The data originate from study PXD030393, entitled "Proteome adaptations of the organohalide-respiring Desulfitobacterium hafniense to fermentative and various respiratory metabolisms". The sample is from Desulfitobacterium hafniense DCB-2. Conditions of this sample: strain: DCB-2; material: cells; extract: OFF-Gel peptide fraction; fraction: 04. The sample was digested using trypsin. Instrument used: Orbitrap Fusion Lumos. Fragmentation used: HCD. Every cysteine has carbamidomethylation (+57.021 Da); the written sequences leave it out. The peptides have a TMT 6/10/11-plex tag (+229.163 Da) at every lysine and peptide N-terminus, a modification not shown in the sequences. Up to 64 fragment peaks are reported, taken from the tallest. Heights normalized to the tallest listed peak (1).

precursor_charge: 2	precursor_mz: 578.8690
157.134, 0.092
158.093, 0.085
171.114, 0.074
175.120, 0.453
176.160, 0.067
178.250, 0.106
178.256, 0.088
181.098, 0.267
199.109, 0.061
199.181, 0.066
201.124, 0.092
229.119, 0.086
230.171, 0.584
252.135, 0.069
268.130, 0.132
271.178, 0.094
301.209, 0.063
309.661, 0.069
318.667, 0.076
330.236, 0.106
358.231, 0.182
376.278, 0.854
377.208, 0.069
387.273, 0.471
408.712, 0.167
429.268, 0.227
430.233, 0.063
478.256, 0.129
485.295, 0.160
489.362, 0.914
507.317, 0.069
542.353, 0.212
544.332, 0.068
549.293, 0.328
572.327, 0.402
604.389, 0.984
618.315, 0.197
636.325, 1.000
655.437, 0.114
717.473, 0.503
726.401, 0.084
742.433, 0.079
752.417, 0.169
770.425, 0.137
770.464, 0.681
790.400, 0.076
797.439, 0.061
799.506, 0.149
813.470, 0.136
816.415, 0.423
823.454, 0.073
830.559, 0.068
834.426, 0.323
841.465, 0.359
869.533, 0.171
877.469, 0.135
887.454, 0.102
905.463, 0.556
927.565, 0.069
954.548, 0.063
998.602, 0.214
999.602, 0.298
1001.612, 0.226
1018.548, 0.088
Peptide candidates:
  QALLDVLR (confidence 0.99)
Modified residues: only the fixed ones; Elemental formula: C49[13C]4H94N13[15N]O14; Theoretical neutral mass: 1155.7178 Da; Precursor error: +4.8 ppm; Explained intensity: 24%; Cleavages seen: 7 of 7; Neutral mass: 1155.723 Da; Order taken from the database: none
Peak annotations: {"y1": 175.120, "y3": 387.273, "y7": 799.506, "b1": 358.231, "b2": 429.268, "b3": 542.353, "b4": 655.437, "b5": 770.464, "b6": 869.533, "y1-17": 158.093, "y2-17": 271.178, "a1": 330.236, "whole tag": 230.171}